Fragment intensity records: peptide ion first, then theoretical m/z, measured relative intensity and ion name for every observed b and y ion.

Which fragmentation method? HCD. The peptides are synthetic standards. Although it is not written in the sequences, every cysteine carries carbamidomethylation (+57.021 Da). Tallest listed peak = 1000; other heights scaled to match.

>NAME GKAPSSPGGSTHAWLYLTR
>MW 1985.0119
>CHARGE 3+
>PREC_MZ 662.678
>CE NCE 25
m/e | INTENSITY | label
175.119 | 26 | y1
186.124 | 280 | b2
257.161 | 202 | b3
276.167 | 11 | y2
354.214 | 8 | b4
389.251 | 16 | y3
426.242 | 10 | y6++
528.278 | 24 | b6
530.290 | 31 | y8++
532.760 | 38 | b12++
552.314 | 46 | y4
568.278 | 63 | b13++
624.330 | 12 | y10++
661.318 | 34 | b14++
665.398 | 58 | y5
681.352 | 21 | y12++
717.860 | 14 | b15++
729.878 | 247 | y13++
739.373 | 21 | b9
773.394 | 89 | y14++
799.392 | 15 | b16++
816.910 | 85 | y15++
851.477 | 106 | y6
865.436 | 1000 | y16++
900.955 | 399 | y17++
906.457 | 10 | b18++
922.515 | 61 | y7
927.453 | 10 | b11
1059.573 | 16 | y8
1160.621 | 9 | y9
1304.675 | 9 | y11
1361.696 | 12 | y12
1458.749 | 15 | y13

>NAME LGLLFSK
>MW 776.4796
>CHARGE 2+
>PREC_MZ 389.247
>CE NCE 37
m/e | INTENSITY | label
147.113 | 351 | y1
171.113 | 465 | b2
234.145 | 1000 | y2
284.197 | 578 | b3
381.213 | 729 | y3
494.297 | 266 | y4
607.381 | 55 | y5
664.403 | 227 | y6

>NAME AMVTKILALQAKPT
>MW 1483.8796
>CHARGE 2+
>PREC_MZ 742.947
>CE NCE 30
m/e | INTENSITY | label
120.066 | 22 | y1
203.085 | 262 | b2
217.118 | 1000 | y2
302.153 | 124 | b3
345.213 | 144 | y3
403.201 | 149 | b4
416.250 | 79 | y4
471.296 | 17 | b9++
531.296 | 71 | b5
535.326 | 33 | b10++
541.850 | 32 | y10++
544.309 | 68 | y5
570.844 | 22 | b11++
592.374 | 81 | y11++
634.892 | 19 | b12++
641.908 | 52 | y12++
644.380 | 272 | b6
657.393 | 75 | y6
683.418 | 43 | b13++
707.429 | 27 | y13++
728.430 | 115 | y7
757.464 | 196 | b7
828.501 | 209 | b8
841.514 | 160 | y8
941.585 | 214 | b9
954.598 | 155 | y9
1069.644 | 156 | b10
1082.693 | 62 | y10
1140.681 | 239 | b11
1183.741 | 83 | y11
1268.776 | 146 | b12
1282.809 | 23 | y12

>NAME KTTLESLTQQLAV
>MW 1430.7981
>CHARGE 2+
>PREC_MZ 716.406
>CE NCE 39
m/e | INTENSITY | label
118.086 | 351 | y1
189.123 | 680 | y2
230.150 | 140 | b2
302.207 | 59 | y3
330.682 | 26 | b6++
331.198 | 114 | b3
437.748 | 286 | b8++
444.282 | 201 | b4
501.777 | 78 | b9++
565.806 | 182 | b10++
573.324 | 491 | b5
622.348 | 53 | b11++
660.356 | 583 | b6
773.440 | 1000 | b7
874.488 | 611 | b8
1002.547 | 492 | b9
1130.605 | 345 | b10